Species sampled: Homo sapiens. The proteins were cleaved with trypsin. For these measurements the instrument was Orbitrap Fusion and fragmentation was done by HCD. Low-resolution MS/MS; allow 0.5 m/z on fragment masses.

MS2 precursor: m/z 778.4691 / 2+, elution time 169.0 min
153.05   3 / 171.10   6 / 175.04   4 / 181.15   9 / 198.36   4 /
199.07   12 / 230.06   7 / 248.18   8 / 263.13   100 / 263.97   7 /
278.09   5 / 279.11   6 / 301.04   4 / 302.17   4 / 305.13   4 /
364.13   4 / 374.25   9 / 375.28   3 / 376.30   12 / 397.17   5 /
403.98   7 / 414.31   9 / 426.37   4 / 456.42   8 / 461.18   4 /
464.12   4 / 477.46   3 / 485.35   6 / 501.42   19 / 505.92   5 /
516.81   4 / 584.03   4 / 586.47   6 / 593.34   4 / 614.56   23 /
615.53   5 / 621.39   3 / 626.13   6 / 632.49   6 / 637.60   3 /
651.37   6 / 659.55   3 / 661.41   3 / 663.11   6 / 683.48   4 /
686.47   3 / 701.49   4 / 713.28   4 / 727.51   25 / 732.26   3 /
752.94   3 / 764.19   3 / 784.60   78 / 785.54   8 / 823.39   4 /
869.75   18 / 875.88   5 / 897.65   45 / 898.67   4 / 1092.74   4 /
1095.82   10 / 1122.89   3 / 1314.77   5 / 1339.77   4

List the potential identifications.
[+229.1629]-ALSLLGLPTPTPF
ID confidence: 99%

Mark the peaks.
263.13 y2, 364.13 y3, 461.18 y4, 414.31 b2, 501.42 b3, 614.56 b4, 727.51 b5, 784.60 b6, 897.65 b7, 1095.82 b9, 586.47 a4, 869.75 a7, 615.53 b4 M+1, 785.54 b6 M+1, 898.67 b7 M+1

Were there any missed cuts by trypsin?
No site was missed.

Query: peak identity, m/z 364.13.
m/z 364.13 is assigned as y3, that is, the last 3 residues (TPF), charge 1+.